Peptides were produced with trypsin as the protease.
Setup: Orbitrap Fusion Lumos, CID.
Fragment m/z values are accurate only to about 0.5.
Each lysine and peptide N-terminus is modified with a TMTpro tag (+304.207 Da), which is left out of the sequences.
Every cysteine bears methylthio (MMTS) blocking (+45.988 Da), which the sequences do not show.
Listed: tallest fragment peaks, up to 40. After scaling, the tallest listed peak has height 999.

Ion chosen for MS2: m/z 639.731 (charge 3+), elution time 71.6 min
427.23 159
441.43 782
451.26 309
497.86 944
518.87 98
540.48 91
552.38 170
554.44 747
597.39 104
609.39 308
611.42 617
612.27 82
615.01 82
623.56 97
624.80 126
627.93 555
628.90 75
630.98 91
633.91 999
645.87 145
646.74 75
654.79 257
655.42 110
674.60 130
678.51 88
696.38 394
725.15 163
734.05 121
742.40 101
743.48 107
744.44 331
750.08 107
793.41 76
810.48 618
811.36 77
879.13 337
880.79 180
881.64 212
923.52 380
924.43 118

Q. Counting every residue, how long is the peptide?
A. A total of 12 residues.

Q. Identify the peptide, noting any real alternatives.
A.
1) VLNLHLLNSGTK (prob. 99%)

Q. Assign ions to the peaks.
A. {"441.43": "b5^2+", "451.26": "y1", "497.86": "b6^2+", "518.87": "y7^2+", "552.38": "y2", "554.44": "b7^2+", "609.39": "y3", "611.42": "b8^2+", "633.91": "precursor-H2O^3+", "645.87": "b9-H2O^2+", "654.79": "b9^2+", "674.60": "b10-H2O^2+", "696.38": "y4", "725.15": "b11-H2O^2+", "734.05": "b11^2+", "744.44": "b4", "793.41": "y5-NH3", "810.48": "y5", "811.36": "y5 isotope", "881.64": "b5", "923.52": "y6", "924.43": "y6 isotope"}

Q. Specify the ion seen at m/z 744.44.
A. Peak m/z 744.44 -> b4: the first 4 residues (VLNL), charge 1+.